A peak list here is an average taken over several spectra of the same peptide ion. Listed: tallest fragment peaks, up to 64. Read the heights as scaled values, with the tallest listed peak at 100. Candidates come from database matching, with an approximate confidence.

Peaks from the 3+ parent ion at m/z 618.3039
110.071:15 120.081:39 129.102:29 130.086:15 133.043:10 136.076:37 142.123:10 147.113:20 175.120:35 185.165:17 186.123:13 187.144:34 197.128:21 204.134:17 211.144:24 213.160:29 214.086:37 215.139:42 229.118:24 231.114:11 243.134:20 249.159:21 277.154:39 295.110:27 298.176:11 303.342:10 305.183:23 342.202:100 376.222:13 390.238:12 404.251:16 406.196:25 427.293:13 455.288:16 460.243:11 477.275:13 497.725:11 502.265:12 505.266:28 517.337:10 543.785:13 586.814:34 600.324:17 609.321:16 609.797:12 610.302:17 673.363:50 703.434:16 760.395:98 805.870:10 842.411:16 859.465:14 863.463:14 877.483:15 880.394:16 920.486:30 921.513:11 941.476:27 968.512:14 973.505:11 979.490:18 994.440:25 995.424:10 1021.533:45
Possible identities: {"AGM(ox)REFTANVSGNDLVR": "very likely, 90%"}
Modified residues: oxidation on M3
Chemical formula: C76H125N25O27S
Residues the ladder does not order: A1-A8, G12-V16
Peak labels:
120.081	F immonium
175.120	y1
497.725	b9++
673.363	y6
760.395	y7
859.465	y8
880.394	b8
973.505	y9
994.440	b9

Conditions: Organism of origin: Escherichia coli. MS/MS fragmentation: HCD.